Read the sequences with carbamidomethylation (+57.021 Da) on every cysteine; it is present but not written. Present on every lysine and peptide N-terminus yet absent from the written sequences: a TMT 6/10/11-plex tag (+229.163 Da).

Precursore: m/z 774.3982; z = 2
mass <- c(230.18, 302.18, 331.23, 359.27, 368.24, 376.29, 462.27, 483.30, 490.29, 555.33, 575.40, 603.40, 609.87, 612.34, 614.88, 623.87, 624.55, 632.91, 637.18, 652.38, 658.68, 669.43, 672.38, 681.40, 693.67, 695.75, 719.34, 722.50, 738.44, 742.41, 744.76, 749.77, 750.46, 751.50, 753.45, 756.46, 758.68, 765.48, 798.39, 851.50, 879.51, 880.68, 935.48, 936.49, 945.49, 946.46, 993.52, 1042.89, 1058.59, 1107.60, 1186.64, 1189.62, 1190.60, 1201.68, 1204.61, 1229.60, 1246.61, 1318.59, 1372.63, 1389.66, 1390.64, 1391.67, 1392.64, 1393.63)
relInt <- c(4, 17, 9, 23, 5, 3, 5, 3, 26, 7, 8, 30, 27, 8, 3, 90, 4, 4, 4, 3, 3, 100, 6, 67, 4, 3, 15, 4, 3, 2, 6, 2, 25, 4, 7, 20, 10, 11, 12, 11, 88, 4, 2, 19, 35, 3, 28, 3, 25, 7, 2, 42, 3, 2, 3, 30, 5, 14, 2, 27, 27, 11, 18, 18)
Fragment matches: 302.18 y2 | 555.33 y4 | 612.34 y5 | 669.43 y6 | 798.39 y7 | 945.49 y8 | 1058.59 y9 | 1189.62 y10 | 359.27 b1 | 490.29 b2 | 603.40 b3 | 750.46 b4 | 879.51 b5 | 936.49 b6 | 993.52 b7 | 1246.61 b9 | 623.87 b9^2+ | 672.38 b10^2+ | 652.38 y6-NH3 | 1229.60 b9-NH3 | 331.23 a1 | 462.27 a2 | 575.40 a3 | 722.50 a4 | 851.50 a5 | 765.48 p-H2O^2+ | 751.50 b4 isotope | 880.68 b5 isotope | 946.46 y8 isotope | 1190.60 y10 isotope
Top hit: EMLFEGGPRPW
Confidence: confident, 99%
PTMs: only the fixed ones
Molecular formula: C69[13C]4H107N16[15N]O18S
Precursor mass error: +0.9 ppm
Share of listed intensity explained: 67%

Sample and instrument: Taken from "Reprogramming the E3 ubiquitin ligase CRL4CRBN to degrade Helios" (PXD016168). Sample from Homo sapiens. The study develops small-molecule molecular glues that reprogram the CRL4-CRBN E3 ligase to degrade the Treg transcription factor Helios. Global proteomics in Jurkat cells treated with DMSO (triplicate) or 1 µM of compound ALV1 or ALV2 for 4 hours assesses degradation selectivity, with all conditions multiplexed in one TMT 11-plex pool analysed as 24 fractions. Conditions of this sample: run type: fraction series; strain: Jurkat; material: cells; health: T-cell acute lymphoblastic leukemia cell line; time: 4 hours; tmt channels: vehicle (DMSO) x3, ALV1 1 µM, ALV2 1 µM; fraction: 3. The proteins were cleaved with trypsin. Precursors were fragmented using CID; instrument: Orbitrap Fusion Lumos. Fragments were measured at unit resolution, so match them within 0.5 m/z.